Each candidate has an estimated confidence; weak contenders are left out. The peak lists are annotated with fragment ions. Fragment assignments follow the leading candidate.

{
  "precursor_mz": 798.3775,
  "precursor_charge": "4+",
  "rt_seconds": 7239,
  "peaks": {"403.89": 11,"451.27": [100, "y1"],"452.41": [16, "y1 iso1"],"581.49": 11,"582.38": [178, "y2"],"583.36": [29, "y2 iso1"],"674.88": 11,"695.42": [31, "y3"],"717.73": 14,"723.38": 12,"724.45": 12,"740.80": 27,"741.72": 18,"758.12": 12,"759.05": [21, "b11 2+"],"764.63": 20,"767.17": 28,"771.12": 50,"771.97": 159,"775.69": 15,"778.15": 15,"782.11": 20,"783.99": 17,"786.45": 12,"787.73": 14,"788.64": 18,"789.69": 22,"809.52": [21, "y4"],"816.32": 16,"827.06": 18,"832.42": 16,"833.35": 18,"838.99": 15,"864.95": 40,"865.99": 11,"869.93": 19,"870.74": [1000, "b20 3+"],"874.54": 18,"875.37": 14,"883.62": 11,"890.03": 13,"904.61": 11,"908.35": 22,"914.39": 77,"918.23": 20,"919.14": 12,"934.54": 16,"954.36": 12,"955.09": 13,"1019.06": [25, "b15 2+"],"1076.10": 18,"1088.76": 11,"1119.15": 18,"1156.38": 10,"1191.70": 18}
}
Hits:
1) (+304.21)-AAVLFQPC(+57.02)GHMC(+57.02)AC(+57.02)ENC(+57.02)ANLMK(+304.21), probability 0.99
PTMs: a TMTpro tag on the N-terminus, carbamidomethylation on C8, carbamidomethylation on C12, carbamidomethylation on C14, carbamidomethylation on C17 and a TMTpro tag on K22
Chemical formula: C121[13C]14H218N34[15N]4O38S6
Theoretical neutral mass: 3189.4970 Da
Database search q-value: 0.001
From protein: E3 ubiquitin-protein ligase MIB1 (MIB1, Q86YT6)
Protein positions: 874-895

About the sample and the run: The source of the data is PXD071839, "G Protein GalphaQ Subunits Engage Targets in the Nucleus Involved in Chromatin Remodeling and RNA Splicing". Sampled organism(s): Homo sapiens. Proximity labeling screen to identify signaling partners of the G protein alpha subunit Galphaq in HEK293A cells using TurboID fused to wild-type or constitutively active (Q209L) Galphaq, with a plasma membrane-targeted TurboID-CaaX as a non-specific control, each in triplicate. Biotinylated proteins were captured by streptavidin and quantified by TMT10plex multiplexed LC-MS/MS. The digest was prepared with trypsin. The instrument was Orbitrap Fusion, and the fragmentation method was CID. The fragment scans are low resolution (about ±0.5 m/z).